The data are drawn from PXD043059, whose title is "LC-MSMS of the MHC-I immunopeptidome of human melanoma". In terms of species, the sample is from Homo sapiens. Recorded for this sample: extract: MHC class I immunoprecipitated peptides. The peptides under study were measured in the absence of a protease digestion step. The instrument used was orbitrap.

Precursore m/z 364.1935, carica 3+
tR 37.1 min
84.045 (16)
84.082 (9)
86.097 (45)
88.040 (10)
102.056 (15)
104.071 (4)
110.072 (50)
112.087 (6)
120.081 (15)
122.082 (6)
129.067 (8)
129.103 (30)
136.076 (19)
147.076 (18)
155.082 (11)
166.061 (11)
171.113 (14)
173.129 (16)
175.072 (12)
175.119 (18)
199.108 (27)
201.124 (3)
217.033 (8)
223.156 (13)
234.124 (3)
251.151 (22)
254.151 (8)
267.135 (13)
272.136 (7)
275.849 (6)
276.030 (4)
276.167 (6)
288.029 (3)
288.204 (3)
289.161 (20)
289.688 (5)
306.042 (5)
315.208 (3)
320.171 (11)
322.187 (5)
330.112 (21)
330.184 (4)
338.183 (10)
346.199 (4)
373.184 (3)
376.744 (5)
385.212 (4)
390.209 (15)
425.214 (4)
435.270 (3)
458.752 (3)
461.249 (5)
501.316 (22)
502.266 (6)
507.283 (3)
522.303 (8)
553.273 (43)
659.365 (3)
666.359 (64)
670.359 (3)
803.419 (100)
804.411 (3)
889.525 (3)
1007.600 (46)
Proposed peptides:
1. SSIHLYNTR (confidence 0.99)
PTMs: none
Molecular formula: C47H75N15O15
Calculated mass: 1089.5567 Da
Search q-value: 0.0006
From protein: Transducin beta-like protein 2 (TBL2, Q9Y4P3)
Protein positions: 352-360
Protein's organism: Homo sapiens
Ion assignments:
175.119 → y1
276.167 → y2
390.209 → y3
553.273 → y4
666.359 → y5
803.419 → y6
458.752 → y7 2+
502.266 → y8 2+
175.072 → b2
425.214 → b4
373.184 → y3-NH3
147.076 → a2
173.129 → internal SI-CO
201.124 → internal SI
223.156 → internal IH-CO
251.151 → internal IH
320.171 → internal SIH-H2O
338.183 → internal SIH
86.097 → imm. L/I
110.072 → imm. H
112.087 → imm. R-NH3
136.076 → imm. Y